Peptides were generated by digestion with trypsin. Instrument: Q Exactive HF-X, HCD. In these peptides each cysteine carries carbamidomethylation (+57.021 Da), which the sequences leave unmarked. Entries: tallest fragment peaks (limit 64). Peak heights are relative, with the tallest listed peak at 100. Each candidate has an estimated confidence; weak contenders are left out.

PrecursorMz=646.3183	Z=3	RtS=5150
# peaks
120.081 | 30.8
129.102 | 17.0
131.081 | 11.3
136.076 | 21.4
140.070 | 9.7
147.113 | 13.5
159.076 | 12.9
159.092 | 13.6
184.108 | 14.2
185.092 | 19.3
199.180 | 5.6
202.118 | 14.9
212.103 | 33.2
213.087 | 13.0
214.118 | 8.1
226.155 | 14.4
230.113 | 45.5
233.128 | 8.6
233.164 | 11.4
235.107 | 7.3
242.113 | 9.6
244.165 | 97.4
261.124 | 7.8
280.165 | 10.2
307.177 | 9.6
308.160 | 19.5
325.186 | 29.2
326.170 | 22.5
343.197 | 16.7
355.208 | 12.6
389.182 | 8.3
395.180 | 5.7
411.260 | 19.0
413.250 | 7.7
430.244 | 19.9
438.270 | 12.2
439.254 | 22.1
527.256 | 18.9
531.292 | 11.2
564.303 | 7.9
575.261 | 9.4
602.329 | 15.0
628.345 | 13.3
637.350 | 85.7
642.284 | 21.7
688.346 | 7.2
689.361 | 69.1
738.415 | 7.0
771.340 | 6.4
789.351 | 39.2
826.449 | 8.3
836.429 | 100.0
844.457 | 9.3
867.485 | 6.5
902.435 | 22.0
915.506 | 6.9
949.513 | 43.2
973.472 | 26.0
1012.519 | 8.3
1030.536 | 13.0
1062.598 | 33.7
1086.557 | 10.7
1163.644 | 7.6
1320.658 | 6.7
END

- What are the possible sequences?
  GTTGTQASFLALFDGDHAK [very strong]

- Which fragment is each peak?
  {"imm. F": 120.081, "y1-18": 129.102, "a2": 131.081, "y1": 147.113, "b2": 159.076, "b3-18": 242.113, "y3": 355.208, "y7^2": 395.180, "y5": 527.256, "y6": 642.284, "y7-18": 771.340, "y7": 789.351, "y8": 902.435, "y9": 973.472, "y10": 1086.557, "y12": 1320.658}
Looks chimeric with: QTLLFSATWPK, charge 2, m/z 646.36; its peaks: b2 230.113, y2 244.165, b3 343.197, y3 430.244, y4 531.292, y5 602.329, y6 689.361, y7 836.429, y8 949.513, y9 1062.598, y10 1163.644